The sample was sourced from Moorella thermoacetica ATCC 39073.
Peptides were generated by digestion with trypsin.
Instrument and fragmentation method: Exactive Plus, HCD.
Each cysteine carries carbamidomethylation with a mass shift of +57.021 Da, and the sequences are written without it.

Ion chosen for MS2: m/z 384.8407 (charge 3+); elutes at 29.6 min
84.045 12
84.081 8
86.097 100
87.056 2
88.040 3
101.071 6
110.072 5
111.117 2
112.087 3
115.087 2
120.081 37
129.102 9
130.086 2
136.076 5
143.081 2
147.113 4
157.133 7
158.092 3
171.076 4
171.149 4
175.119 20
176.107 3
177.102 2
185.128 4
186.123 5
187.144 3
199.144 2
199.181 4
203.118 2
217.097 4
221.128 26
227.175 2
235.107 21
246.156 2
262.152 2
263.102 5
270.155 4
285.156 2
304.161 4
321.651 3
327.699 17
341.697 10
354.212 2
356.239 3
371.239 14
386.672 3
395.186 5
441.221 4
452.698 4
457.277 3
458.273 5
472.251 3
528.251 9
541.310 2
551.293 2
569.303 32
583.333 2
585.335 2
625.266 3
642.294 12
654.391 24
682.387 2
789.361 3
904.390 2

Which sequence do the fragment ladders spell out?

A neutral mass of 1151.500 Da follows from the precursor at m/z 384.8407 with charge 3+.

With water plus a proton (19.018) as the starting point, the y ladder from the C-terminus reads:
y1 175.119: +156.101 = R
y2 304.161: +129.042 = E
y3 441.221: +137.060 = H
y4 528.251: +87.030 = S
y5 642.294: +114.043 = N
y6 789.361: +147.067 = F
y7 904.390: +115.029 = D
MH+ - last y ion: 248.12 = a mass that would fit F + T

From these steps alone: <gap 248.12>DFNSHER.

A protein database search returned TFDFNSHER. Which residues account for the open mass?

TF weighs 248.116, for the gap of 248.12.
Calculated mass 1151.500 Da; observed 1151.500 Da.

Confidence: very high
Annotated peaks: 175.119 [y(1) +R], 304.161 [y(2) +E], 441.221 [y(3) +H], 528.251 [y(4) +S], 642.294 [y(5) +N], 321.651 [y(5)^2+], 789.361 [y(6) +F], 395.186 [y(6)^2+], 904.390 [y(7) +D], 452.698 [y(7)^2+], 625.266 [b(5)], 158.092 [y(1)-NH3], 386.672 [y(6)-NH3^2+], 221.128 [a(2)], 84.045 [imm E-H2O], 87.056 [imm N], 88.040 [imm D], 110.072 [imm H], 112.087 [imm R-NH3], 120.081 [imm F]